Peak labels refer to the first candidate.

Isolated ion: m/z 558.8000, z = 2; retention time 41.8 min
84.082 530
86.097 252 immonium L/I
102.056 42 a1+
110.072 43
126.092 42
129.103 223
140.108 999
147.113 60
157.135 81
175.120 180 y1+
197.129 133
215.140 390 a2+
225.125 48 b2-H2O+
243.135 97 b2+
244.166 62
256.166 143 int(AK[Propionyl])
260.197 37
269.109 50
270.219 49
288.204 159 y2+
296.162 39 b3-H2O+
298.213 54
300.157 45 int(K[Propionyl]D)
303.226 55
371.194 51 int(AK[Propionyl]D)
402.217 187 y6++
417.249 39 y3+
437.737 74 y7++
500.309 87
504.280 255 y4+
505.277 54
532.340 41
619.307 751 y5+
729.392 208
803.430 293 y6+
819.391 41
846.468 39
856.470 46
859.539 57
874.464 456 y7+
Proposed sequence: ELAK[Propionyl]DSELR (confidence 90%)
Molecular formula: C47H81N13O18
Calculated monoisotopic mass: 1115.5823 Da
Explained intensity: 54%
Bonds covered: 7 of 8
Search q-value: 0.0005
Protein: KRR1 small subunit processome component homolog (KRR1, Q13601)
Residues: 227-235
Organism: Homo sapiens

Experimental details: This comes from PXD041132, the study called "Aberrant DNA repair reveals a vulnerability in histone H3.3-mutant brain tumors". Sample organism: Homo sapiens. Sample conditions: strain: U2OS; material: cells (histone gel bands from total extract). The digest was prepared with trypsin. The instrument in this experiment was Q Exactive HF; ions were fragmented by HCD.